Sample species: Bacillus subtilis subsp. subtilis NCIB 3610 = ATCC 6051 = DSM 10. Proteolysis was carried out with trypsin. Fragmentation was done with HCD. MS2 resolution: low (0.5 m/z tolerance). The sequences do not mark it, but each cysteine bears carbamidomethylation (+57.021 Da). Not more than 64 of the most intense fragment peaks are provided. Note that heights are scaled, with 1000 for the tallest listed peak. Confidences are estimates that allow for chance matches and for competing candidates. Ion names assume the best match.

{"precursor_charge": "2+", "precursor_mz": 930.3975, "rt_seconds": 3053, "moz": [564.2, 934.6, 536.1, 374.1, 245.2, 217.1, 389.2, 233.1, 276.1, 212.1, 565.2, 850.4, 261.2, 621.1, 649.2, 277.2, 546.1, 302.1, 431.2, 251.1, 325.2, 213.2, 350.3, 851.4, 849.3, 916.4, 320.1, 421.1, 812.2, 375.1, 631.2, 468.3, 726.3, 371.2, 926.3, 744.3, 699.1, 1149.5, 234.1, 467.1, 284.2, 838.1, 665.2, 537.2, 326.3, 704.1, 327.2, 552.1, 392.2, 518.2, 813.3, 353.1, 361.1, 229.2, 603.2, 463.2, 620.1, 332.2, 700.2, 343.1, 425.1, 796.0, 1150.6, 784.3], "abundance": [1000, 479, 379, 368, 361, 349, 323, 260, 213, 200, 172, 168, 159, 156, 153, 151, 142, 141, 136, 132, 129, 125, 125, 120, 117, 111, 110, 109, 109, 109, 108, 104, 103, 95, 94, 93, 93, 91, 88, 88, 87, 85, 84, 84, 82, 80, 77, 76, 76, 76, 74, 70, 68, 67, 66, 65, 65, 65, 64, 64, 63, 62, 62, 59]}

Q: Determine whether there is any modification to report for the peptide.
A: No reportable modification.

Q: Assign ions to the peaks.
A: 233.1 (a_2), 261.2 (b_2), 302.1 (y_3-18), 320.1 (y_3), 421.1 (b_3), 467.1 (y_4), 518.2 (b_4-18), 536.1 (b_4), 537.2 (b_4 iso1), 564.2 (y_5), 565.2 (y_5 iso1), 631.2 (b_5-18), 649.2 (b_5), 665.2 (y_6), 784.3 (a_6), 812.2 (b_6), 813.3 (b_6 iso1), 926.3 (b_7), 934.6 (y_9)

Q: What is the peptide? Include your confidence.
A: FICDIYNPDGTPFEGD (prob. 0.98)

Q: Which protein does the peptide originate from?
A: Glutamine synthetase (glnA, P12425), residues 92 to 107.